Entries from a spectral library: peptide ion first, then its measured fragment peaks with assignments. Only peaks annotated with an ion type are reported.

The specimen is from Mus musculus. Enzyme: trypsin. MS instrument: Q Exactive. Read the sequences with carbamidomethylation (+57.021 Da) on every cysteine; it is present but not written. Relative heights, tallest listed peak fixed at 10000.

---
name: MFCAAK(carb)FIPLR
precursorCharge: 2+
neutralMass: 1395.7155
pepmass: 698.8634
mz_array: [104.053, 120.081, 133.043, 175.119, 204.079, 232.074, 251.121, 279.115, 303.111, 308.105, 368.228, 379.142, 385.255, 411.152, 432.260, 439.146, 450.180, 498.339, 553.224, 581.219, 645.407, 735.296, 799.482, 816.506, 870.518, 887.544, 941.557, 958.581, 1101.586, 1118.611, 1265.680]
intensity_array: [1074, 1281, 2568, 2554, 969, 883, 7168, 2087, 1615, 754, 1387, 843, 10000, 209, 163, 2627, 593, 2527, 198, 275, 7285, 284, 1287, 2527, 2445, 4832, 3096, 5479, 3301, 6152, 426]
label: ["imm(M)", "imm(F)", "imm(C(cam))", "y1", "int CA-CO", "int CA", "a2", "b2", "int CAA", "int FC", "y3-NH3", "int FCA", "y3", "a3", "int K(carb)FI", "b3", "int FCAA", "y4", "a5", "b5", "y5", "b6-NH3", "y6-NH3", "y6", "y7-NH3", "y7", "y8-NH3", "y8", "y9-NH3", "y9", "y10"]
Chance of being right: 90%